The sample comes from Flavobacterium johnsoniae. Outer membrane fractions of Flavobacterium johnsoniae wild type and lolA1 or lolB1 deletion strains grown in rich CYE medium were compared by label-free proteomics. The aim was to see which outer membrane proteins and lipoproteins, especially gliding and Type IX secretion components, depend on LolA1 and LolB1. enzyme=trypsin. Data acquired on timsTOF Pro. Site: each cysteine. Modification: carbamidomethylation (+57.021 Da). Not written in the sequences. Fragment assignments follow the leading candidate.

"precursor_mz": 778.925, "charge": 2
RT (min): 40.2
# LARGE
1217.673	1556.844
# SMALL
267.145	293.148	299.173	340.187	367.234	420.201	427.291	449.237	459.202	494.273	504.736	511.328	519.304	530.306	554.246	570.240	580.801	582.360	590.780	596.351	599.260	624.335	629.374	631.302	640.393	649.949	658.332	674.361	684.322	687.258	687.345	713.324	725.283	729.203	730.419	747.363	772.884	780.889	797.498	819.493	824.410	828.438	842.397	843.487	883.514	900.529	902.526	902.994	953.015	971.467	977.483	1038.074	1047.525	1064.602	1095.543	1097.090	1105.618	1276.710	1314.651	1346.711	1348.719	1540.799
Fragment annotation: y5 at 530.306 | y6 +V at 629.374 | y7 +T at 730.419 | y9 +GL at 900.529 | y12 +PGY at 1217.673 | y13 +E at 1346.711 | b3 +PLE at 340.187 | p at 1556.844 | NAL internal at 299.173
Ranking:
* PLEPGYGLTVGNALR, high
PTMs: none | Share of listed intensity explained: 56% | Backbone bonds with an ion: 6 of 14 | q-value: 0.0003 | Species: Flavobacterium johnsoniae | Precursor neutral mass: 1555.835 Da